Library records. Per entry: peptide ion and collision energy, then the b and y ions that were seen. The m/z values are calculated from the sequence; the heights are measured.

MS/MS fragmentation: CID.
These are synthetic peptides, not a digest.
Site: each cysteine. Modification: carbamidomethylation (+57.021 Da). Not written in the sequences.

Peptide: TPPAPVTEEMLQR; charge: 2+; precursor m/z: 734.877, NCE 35
296.160	49	b(3)+
303.178	24	y(2)+
367.198	221	b(4)+
403.197	1	y(6)++
416.262	36	y(3)+
464.250	8	b(5)+
503.255	2	y(8)++
547.302	65	y(4)+
551.782	296	y(9)++
563.319	39	b(6)+
587.300	32	y(10)++
635.827	748	y(11)++
664.366	14	b(7)+
676.345	71	y(5)+
684.353	999	y(12)++
793.409	19	b(8)+
805.387	62	y(6)+
906.435	188	y(7)+
922.452	24	b(9)+
1005.503	34	y(8)+
1053.492	11	b(10)+
1102.556	947	y(9)+
1166.576	15	b(11)+
1173.593	108	y(10)+
1270.646	712	y(11)+
1294.635	17	b(12)+
1367.699	1	y(12)+

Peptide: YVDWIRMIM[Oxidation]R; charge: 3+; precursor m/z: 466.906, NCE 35
161.581	1	y(2)++
175.119	6	y(1)+
218.123	1	y(3)++
263.139	80	b(2)+
283.643	4	y(4)++
322.154	4	y(2)+
361.694	16	y(5)++
378.166	16	b(3)+
417.219	17	b(6)++
418.236	39	y(6)++
435.238	10	y(3)+
511.275	62	y(7)++
539.281	1	b(8)++
564.245	4	b(4)+
566.279	9	y(4)+
568.789	999	y(8)++
612.799	4	b(9)++
618.323	95	y(9)++
677.329	2	b(5)+
722.380	20	y(5)+
833.430	2	b(6)+
835.464	1	y(6)+
964.471	1	b(7)+

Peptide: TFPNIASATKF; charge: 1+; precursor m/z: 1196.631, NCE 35
395.229	7	y(3)+
460.219	26	b(4)+
466.266	45	y(4)+
553.298	145	y(5)+
573.303	61	b(5)+
624.335	210	y(6)+
644.340	87	b(6)+
731.372	59	b(7)+
737.419	50	y(7)+
802.409	85	b(8)+
851.462	41	y(8)+
903.457	130	b(9)+
948.515	999	y(9)+
1031.552	194	b(10)+
1095.583	13	y(10)+

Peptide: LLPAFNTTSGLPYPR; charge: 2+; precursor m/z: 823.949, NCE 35
272.172	24	y(2)+
324.228	1	b(3)+
395.216	4	y(7)++
395.265	4	b(4)+
435.235	5	y(3)+
496.264	1	y(9)++
532.288	236	y(4)+
542.334	13	b(5)+
553.285	1	y(10)++
626.820	3	y(11)++
645.372	27	y(5)+
656.377	7	b(6)+
662.338	1	y(12)++
702.393	147	y(6)+
710.865	999	y(13)++
757.424	8	b(7)+
767.407	11	y(14)++
789.425	33	y(7)+
858.472	8	b(8)+
890.473	32	y(8)+
945.504	13	b(9)+
991.521	27	y(9)+
1002.525	20	b(10)+
1105.564	43	y(10)+
1115.609	142	b(11)+
1212.662	4	b(12)+
1252.632	28	y(11)+
1323.669	6	y(12)+
1375.726	47	b(13)+
1420.722	40	y(13)+
1472.778	2	b(14)+

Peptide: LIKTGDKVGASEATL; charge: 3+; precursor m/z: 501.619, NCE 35
227.175	13	b(2)+
233.150	31	y(2)+
304.187	3	y(3)+
314.687	1	b(6)++
355.270	5	b(3)+
378.734	8	b(7)++
428.269	23	b(8)++
433.229	3	y(4)+
438.245	1	y(9)++
456.318	7	b(4)+
456.779	7	b(9)++
492.298	9	b(10)++
495.759	322	y(10)++
513.340	1	b(5)+
520.261	2	y(5)+
535.814	9	b(11)++
574.793	1	y(12)++
591.298	2	y(6)+
600.335	24	b(12)++
628.366	6	b(6)+
635.854	125	b(13)++
638.841	21	y(13)++
648.320	2	y(7)+
686.378	999	b(14)++
695.383	7	y(14)++
747.388	2	y(8)+
756.461	5	b(7)+
855.530	1	b(8)+
875.483	1	y(9)+
912.551	1	b(9)+
983.588	1	b(10)+
990.510	1	y(10)+
1148.579	1	y(12)+

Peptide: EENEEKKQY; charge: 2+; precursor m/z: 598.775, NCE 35
182.081	81	y(1)+
259.092	145	b(2)+
310.140	242	y(2)+
373.135	93	b(3)+
438.235	333	y(3)+
444.209	86	b(7)++
469.733	999	y(7)++
502.178	68	b(4)+
508.238	870	b(8)++
534.254	634	y(8)++
566.330	942	y(4)+
631.221	128	b(5)+
695.372	288	y(5)+
759.316	30	b(6)+
824.415	29	y(6)+
887.411	485	b(7)+
938.458	240	y(7)+
1015.469	21	b(8)+

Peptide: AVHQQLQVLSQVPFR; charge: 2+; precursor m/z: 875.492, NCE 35
308.172	64	b(3)+
322.187	9	y(2)+
403.219	40	b(7)++
419.240	466	y(3)+
436.230	80	b(4)+
473.279	28	y(8)++
509.296	8	b(9)++
518.309	299	y(4)+
537.309	49	y(9)++
552.812	7	b(10)++
564.289	168	b(5)+
646.367	208	y(5)+
666.375	173	b(12)++
677.373	243	b(6)+
721.909	50	y(12)++
733.399	561	y(6)+
788.436	67	b(14)++
790.439	999	y(13)++
805.432	252	b(7)+
846.483	505	y(7)+
904.500	295	b(8)+
945.552	259	y(8)+
1017.584	394	b(9)+
1073.610	454	y(9)+
1104.616	99	b(10)+
1186.694	295	y(10)+
1232.675	174	b(11)+
1314.753	361	y(11)+
1331.743	617	b(12)+
1428.796	17	b(13)+
1442.811	220	y(12)+
1575.864	82	b(14)+
1579.870	10	y(13)+

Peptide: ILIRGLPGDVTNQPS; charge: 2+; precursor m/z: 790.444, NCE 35
227.175	2	b(2)+
331.161	24	y(3)+
340.259	4	b(3)+
445.204	18	y(4)+
468.287	5	b(9)++
496.361	47	b(4)+
517.821	7	b(10)++
546.252	79	y(5)+
553.382	17	b(5)+
568.345	9	b(11)++
620.818	2	y(12)++
625.367	38	b(12)++
645.320	46	y(6)+
666.466	999	b(6)+
689.396	795	b(13)++
733.902	7	y(14)++
737.922	100	b(14)++
760.347	14	y(7)+
763.519	31	b(7)+
817.369	8	y(8)+
820.540	21	b(8)+
914.421	815	y(9)+
935.567	100	b(9)+
1027.505	11	y(10)+
1034.636	262	b(10)+
1084.527	38	y(11)+
1135.683	100	b(11)+
1240.628	15	y(12)+
1249.726	116	b(12)+
1353.712	5	y(13)+
1377.785	561	b(13)+
1466.796	1	y(14)+
1474.838	1	b(14)+

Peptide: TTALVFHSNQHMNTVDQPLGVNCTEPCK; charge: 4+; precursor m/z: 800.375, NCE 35
267.123	5	y(4)++
274.140	2	b(3)+
307.143	13	y(2)+
385.713	6	b(7)++
387.224	13	b(4)+
397.662	11	y(6)++
404.196	257	y(3)+
412.876	5	b(11)+++
429.229	7	b(8)++
454.684	75	y(7)++
486.251	7	b(9)++
486.292	7	b(5)+
504.218	19	y(8)++
528.253	7	b(14)+++
532.729	119	y(9)++
533.239	119	y(4)+
550.280	7	b(10)++
561.275	9	b(15)+++
589.271	3	y(10)++
599.618	15	b(16)+++
633.361	21	b(6)+
634.286	98	y(5)+
637.797	151	y(11)++
642.304	149	b(17)+++
674.655	72	b(18)+++
684.330	13	b(12)++
700.648	20	y(18)+++
712.349	136	b(19)+++
731.357	236	b(20)+++
743.335	32	y(19)+++
759.340	26	y(13)++
764.379	227	b(21)+++
770.420	19	b(7)+
781.349	36	y(20)+++
791.875	206	b(14)++
794.317	45	y(6)+
810.360	2	y(21)+++
841.409	100	b(15)++
855.737	189	b(23)+++
856.046	189	y(22)+++
857.452	11	b(8)+
859.398	60	y(15)++
889.420	55	b(24)+++
898.923	18	b(16)++
908.360	289	y(7)+
932.434	109	b(25)+++
938.091	25	y(24)+++
962.952	999	b(17)++
964.785	93	b(26)+++
999.465	25	y(26)+++
1007.428	54	y(8)+
1018.129	115	b(27)+++
1033.148	3	y(27)+++
1050.469	19	y(18)++
1064.450	260	y(9)+
1068.021	319	b(19)++
1096.531	297	b(20)++
1099.553	11	b(10)+
1114.498	18	y(19)++
1146.066	250	b(21)++
1171.520	8	y(20)++
1177.534	10	y(10)+
1203.087	28	b(22)++
1274.587	38	y(11)+
1283.565	23	y(22)++
1333.626	6	b(24)++
1367.652	3	b(12)+
1398.147	27	b(25)++
1402.645	2	y(12)+

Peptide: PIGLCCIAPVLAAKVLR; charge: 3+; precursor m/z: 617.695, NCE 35
175.119	1	y(1)+
194.139	1	y(3)++
211.144	41	b(2)+
258.187	2	y(4)++
268.166	58	b(3)+
288.203	13	y(2)+
293.705	6	y(5)++
329.224	16	y(6)++
381.250	49	b(4)+
385.766	37	y(7)++
387.271	52	y(3)+
435.300	9	y(8)++
483.827	179	y(9)++
515.366	66	y(4)+
519.345	66	y(10)++
541.280	60	b(5)+
575.887	49	y(11)++
586.404	68	y(5)+
655.902	112	y(12)++
657.441	123	y(6)+
701.311	70	b(6)+
732.907	1	b(14)++
735.918	342	y(13)++
770.525	71	y(7)+
792.460	62	y(14)++
814.395	53	b(7)+
820.971	999	y(15)++
838.983	9	b(16)++
869.593	16	y(8)+
877.513	63	y(16)++
885.432	128	b(8)+
966.646	185	y(9)+
982.485	1	b(9)+
1037.683	61	y(10)+
1081.553	44	b(10)+
1150.767	14	y(11)+
1194.637	7	b(11)+
1265.674	4	b(12)+
1310.798	7	y(12)+
1336.712	6	b(13)+
1470.828	1	y(13)+

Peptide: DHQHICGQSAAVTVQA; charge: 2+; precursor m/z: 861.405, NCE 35
253.093	6	b(2)+
317.182	45	y(3)+
381.152	14	b(3)+
418.230	90	y(4)+
517.298	52	y(5)+
518.211	33	b(4)+
532.222	11	b(9)++
567.741	55	b(10)++
588.335	67	y(6)+
603.259	198	b(11)++
631.295	94	b(5)+
652.794	265	b(12)++
659.372	58	y(7)+
671.333	33	y(13)++
703.318	249	b(13)++
735.362	145	y(14)++
746.404	137	y(8)+
752.852	366	b(14)++
791.325	74	b(6)+
803.891	314	y(15)++
816.881	999	b(15)++
848.347	30	b(7)+
874.463	15	y(9)+
931.484	31	y(10)+
976.405	111	b(8)+
1063.437	54	b(9)+
1091.515	61	y(11)+
1134.474	106	b(10)+
1204.599	17	y(12)+
1205.512	186	b(11)+
1304.580	573	b(12)+
1341.658	15	y(13)+
1405.628	77	b(13)+
1469.717	12	y(14)+
1504.696	128	b(14)+